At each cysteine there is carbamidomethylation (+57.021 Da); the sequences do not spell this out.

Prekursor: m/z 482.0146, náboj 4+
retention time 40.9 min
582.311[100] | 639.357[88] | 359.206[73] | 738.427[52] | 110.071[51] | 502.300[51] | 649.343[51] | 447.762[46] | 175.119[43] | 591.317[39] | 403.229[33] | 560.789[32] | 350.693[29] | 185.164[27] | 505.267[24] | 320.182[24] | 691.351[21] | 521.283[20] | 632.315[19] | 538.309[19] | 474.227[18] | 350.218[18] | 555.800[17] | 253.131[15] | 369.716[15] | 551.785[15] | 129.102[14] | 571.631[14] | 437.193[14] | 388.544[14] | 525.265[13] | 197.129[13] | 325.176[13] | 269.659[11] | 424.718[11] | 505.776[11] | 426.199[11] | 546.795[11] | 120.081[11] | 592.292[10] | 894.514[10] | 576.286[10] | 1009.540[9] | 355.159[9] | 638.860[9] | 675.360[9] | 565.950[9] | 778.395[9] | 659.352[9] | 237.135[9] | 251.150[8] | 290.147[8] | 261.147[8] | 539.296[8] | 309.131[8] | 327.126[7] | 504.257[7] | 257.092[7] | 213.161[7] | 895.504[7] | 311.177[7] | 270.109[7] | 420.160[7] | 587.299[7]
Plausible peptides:
1) VIHGNQIATN[Ammonia-loss]GVVHVIDR (75%)
Peak labels:
582.311 → y_11 2+
639.357 → y_5
738.427 → y_6
110.071 → imm H
502.300 → y_4
649.343 → b_6
447.762 → y_8 2+
175.119 → y_1
403.229 → y_3
185.164 → a_2
320.182 → y_5 2+
521.283 → b_5
632.315 → b_6-NH3
350.218 → b_3
369.716 → y_6 2+
571.631 → y_16 3+
437.193 → int(HGNQ)
388.544 → y_11 3+
325.176 → b_6 2+
546.795 → y_10 2+
894.514 → y_8
355.159 → int(TN[Ammonia-loss]GV)
638.860 → y_12 2+
237.135 → int(VH)
251.150 → int(IH)
290.147 → y_2
261.147 → b_5 2+
309.131 → int(HGN)
504.257 → b_5-NH3
213.161 → b_2
311.177 → y_5-H2O 2+
270.109 → int(ATN[Ammonia-loss])

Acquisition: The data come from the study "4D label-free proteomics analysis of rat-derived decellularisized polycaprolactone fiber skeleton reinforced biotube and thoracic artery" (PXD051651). Species sampled: Rattus norvegicus. The study profiles the proteins in two decellularized rat-derived scaffolds to judge their capacity to induce vascular regeneration as vascular grafts. It compares a decellularized polycaprolactone fiber skeleton reinforced biotube with decellularized thoracic artery using label-free proteomics. Sample details: material: decellularized polycaprolactone fiber reinforced biotube. The proteins had been digested by trypsin. Fragment spectra were generated by HCD and measured on Orbitrap Fusion.